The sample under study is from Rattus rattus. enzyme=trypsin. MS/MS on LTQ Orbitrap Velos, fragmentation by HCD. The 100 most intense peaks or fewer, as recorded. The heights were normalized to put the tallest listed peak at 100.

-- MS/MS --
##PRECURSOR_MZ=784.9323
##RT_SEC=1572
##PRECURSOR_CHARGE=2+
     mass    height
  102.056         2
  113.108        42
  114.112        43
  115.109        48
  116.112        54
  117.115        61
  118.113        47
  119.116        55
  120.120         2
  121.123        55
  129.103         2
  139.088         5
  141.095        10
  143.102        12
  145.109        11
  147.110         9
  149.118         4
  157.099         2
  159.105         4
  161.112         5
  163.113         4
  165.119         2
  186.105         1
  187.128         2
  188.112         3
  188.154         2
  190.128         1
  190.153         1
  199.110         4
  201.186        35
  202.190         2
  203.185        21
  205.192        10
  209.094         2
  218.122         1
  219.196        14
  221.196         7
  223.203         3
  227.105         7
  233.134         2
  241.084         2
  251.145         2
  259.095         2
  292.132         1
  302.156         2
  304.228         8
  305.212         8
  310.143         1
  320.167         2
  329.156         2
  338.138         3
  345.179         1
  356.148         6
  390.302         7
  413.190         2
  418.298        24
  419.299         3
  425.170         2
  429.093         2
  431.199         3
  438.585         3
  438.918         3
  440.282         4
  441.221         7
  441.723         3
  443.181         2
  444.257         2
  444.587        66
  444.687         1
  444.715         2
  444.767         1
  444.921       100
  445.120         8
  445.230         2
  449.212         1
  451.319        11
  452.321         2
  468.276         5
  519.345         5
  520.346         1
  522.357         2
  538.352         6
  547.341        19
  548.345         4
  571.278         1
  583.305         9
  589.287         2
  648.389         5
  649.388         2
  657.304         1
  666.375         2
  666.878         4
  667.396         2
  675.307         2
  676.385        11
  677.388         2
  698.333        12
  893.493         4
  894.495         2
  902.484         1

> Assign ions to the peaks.
451.319 → y1 +K[+304.2054]
538.352 → y2 +S
667.396 → y3 +E
893.493 → y5 +PE
418.298 → b1 +[+304.2054]-L
547.341 → b2 +E
676.385 → b3 +E
902.484 → b5 +PE
520.346 → y2-H2O
649.388 → y3-H2O
390.302 → a1
519.345 → a2
648.389 → a3
102.056 → Imm-E
305.212 → intact tag
113.108 → reporter ion
114.112 → reporter ion
115.109 → reporter ion
116.112 → reporter ion
117.115 → reporter ion
118.113 → reporter ion
119.116 → reporter ion
120.120 → reporter ion
121.123 → reporter ion
419.299 → b1 iso1
452.321 → y1 iso1
548.345 → b2 iso1
677.388 → b3 iso1
894.495 → y5 iso1

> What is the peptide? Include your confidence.
#1 [+304.2054]-LEEPEESK[+304.2054]	99%

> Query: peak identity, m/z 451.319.
m/z 451.319 corresponds to y1, i.e. the last residue (K), charge 1+.